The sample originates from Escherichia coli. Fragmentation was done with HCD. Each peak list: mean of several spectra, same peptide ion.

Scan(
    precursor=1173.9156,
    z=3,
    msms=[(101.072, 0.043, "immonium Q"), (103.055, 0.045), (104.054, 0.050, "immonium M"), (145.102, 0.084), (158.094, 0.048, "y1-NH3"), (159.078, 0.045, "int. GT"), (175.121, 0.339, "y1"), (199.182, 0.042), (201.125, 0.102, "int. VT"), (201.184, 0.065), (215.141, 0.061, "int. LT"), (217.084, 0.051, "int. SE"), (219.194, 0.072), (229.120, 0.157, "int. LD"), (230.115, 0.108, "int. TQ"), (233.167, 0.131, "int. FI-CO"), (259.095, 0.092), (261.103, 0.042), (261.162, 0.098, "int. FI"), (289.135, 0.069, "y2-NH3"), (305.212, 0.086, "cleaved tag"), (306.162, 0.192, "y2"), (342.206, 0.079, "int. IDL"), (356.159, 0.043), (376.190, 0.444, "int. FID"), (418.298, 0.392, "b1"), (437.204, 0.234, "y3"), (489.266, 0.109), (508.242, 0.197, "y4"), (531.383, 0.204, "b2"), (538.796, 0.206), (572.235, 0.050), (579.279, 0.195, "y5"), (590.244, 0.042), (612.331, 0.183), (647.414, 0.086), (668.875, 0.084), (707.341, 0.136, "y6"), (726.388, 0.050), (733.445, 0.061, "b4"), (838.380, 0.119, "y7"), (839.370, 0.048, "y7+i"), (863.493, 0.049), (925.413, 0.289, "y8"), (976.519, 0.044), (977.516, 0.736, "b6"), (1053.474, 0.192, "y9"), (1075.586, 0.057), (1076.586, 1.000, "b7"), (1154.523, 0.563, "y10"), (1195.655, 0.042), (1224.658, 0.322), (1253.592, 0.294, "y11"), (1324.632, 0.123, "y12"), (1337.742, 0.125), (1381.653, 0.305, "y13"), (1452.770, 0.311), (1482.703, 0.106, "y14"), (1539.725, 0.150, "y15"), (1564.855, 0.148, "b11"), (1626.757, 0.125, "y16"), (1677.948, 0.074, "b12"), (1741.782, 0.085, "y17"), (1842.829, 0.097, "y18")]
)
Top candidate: [iTRAQ8plex]-LLDSEDVFIDLLTDSGTGAVTQSMQAAMMR
Probability correct: 99%
Modifications: an iTRAQ 8-plex tag on the N-terminus | Bonds covered: 24 of 29 | Source protein: Tryptophanase (tnaA, P0A853) | Taxon: Escherichia coli